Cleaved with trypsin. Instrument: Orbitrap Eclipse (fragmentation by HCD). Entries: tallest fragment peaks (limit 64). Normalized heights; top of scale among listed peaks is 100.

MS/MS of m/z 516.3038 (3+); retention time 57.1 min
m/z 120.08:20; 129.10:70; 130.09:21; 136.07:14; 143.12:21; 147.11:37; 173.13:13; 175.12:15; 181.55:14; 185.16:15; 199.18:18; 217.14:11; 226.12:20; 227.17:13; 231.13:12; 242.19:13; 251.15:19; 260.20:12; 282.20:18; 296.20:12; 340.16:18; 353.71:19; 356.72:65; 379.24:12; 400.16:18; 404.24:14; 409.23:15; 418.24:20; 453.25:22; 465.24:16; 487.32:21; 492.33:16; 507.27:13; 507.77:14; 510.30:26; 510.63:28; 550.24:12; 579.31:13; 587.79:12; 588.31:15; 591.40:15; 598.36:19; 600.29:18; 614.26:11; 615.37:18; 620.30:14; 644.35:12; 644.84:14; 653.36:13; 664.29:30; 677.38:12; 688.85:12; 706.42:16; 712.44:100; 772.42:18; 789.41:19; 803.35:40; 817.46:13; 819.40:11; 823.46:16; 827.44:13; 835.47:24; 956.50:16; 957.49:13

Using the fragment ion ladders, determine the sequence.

Taking the precursor at m/z 516.3038 with its charge of 3+, we get a neutral mass of 1545.890 Da.

Series: y; read from: C-terminus; start: water plus a proton (19.018):
y1 147.11: +128.09 = K
y2 260.20: +113.09 = L/I
y4 487.32: +227.12 = tentatively A + R, or L/I + N, or Q + V, order unknown
y5 615.37: +128.05 = Q
y6 712.44: +97.07 = P
y8 956.50: +244.06 = tentatively D + E, order unknown
How far from the last y ion to MH+? 590.40 = residues not identified by this step

The b ions, taken from the N-terminus, build up from a proton (1.007):
b2 242.19: +241.18 = tentatively K + L/I, order unknown
b3 379.24: +137.05 = H
b4 492.33: +113.09 = L/I
b5 591.40: +99.07 = V
b6 706.42: +115.02 = D
b7 835.47: +129.05 = E

Together the steps give [241.18]HLVDEPQ[227.12]LK, with each open stretch written as its mass. Read L as L or I.

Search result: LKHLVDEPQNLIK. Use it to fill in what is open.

241.18 = LK (calculated 241.179)
227.12 = NL (calculated 227.127)
Its calculated mass is 1545.888 Da, and the precursor gives 1545.890.

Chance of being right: 99%
Matched peaks: y1-H2O (129.10), y1-NH3 (130.09), y1 (147.11), int LI-CO (199.18), int PQ (226.12), int LI (227.17), b2 (242.19), int HL (251.15), y2 (260.20), b5(2+) (296.20), int PQN (340.16), b6(2+) (353.71), y6(2+) (356.72), b3 (379.24), b7-H2O(2+) (409.23), b7(2+) (418.24), int HLVD (465.24), y4 (487.32), b4 (492.33), prec-H2O(3+) (510.30), prec-NH3(3+) (510.63), b10-NH3(2+) (579.31), b5 (591.40), y5-NH3 (598.36), y5 (615.37), b11(2+) (644.35), y11-NH3(2+) (644.84), y11(2+) (653.36), b6 (706.42), y6 (712.44), b7-H2O (817.46), y7-H2O (823.46), b7 (835.47), y8 (956.50)